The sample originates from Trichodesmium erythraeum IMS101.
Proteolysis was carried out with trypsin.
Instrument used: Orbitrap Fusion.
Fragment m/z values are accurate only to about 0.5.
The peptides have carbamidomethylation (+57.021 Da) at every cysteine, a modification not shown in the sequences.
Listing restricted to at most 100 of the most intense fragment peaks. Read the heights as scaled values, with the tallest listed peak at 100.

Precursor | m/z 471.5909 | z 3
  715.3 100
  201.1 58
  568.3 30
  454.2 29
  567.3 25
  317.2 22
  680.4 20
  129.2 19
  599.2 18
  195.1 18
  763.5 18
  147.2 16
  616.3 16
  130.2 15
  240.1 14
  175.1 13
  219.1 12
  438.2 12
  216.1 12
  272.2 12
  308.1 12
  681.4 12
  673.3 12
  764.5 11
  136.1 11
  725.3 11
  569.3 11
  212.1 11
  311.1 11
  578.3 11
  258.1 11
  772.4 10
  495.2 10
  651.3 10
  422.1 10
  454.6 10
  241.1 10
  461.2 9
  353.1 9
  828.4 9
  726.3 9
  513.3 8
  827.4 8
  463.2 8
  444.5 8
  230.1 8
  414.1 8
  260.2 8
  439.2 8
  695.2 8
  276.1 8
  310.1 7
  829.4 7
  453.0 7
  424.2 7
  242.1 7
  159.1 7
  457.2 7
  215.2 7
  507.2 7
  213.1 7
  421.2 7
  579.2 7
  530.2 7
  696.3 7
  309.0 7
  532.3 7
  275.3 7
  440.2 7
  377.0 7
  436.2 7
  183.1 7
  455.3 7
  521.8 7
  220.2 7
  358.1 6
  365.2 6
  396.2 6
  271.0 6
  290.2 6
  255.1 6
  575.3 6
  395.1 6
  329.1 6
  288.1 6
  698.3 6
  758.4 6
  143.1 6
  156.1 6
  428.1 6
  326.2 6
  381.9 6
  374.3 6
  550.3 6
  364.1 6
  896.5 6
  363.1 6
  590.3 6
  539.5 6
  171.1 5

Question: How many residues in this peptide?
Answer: It has 12 residues.

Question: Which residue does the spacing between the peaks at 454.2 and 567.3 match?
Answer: With a residue mass of 113.1, leucine or isoleucine (L/I) matches the gap of 113.1.

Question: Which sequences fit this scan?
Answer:
* QEISQM[Oxidation]LLHGIK: 0.99

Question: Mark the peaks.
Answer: 147.2 [y1], 260.2 [y2], 317.2 [y3], 454.2 [y4], 567.3 [y5], 680.4 [y6], 827.4 [y7], 521.8 [y9++], 578.3 [y10++], 258.1 [b2], 240.1 [b2-H2O], 353.1 [b3-H2O], 715.3 [b6-H2O], 230.1 [a2], 568.3 [b5-H2O or b10-H2O++]

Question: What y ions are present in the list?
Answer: y1, y2, y3, y4, y5, y6, y7, y9 and y10.

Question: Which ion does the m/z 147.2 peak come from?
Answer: The m/z 147.2 peak is y1, meaning the last residue (K), charge 1+.